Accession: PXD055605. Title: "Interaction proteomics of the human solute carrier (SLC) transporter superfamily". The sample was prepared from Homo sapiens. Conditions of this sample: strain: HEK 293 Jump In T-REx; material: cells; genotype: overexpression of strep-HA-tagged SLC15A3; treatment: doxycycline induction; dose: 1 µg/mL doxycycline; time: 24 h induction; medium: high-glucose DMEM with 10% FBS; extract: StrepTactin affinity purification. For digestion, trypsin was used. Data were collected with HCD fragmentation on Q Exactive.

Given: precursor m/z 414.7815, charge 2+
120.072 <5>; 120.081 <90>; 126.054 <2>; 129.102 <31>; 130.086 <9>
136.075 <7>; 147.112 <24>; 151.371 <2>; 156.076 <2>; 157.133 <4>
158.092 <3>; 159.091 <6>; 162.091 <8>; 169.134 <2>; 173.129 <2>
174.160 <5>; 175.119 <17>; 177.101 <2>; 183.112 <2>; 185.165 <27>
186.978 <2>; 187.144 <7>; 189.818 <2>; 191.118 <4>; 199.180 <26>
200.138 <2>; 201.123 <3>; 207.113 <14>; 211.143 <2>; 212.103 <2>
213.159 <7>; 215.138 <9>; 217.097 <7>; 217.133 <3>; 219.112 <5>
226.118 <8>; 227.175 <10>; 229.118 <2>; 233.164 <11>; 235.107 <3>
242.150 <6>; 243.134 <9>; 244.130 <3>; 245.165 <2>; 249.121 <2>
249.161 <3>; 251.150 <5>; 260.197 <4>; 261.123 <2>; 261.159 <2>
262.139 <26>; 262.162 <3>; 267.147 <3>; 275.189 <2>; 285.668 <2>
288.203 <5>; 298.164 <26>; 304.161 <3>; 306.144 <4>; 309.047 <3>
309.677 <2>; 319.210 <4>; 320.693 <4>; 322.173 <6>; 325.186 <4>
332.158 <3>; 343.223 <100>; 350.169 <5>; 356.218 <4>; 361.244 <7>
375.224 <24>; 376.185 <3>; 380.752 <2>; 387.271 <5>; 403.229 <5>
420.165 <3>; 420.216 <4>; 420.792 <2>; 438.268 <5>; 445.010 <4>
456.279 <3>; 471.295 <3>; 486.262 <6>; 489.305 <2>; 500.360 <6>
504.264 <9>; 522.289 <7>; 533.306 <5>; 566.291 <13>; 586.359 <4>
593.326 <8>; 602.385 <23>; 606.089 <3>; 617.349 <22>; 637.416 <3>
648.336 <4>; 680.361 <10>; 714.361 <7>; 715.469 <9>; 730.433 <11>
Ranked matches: {"ILLQTIK": "35%", "IILQTIK": "35%", "LIKVLDK": "20%"}
Precursor neutral mass: 827.548 Da
Peak identities (top candidate):
y(1)-H2O	129.102
a(2)	199.180
y(1)	147.112
y(5)	602.385
b(2)	227.175
y(6)	715.469
y(1)-NH3	130.086
y(3)	361.244
y(2)	260.197
y(4)-H2O	471.295
y(4)	489.305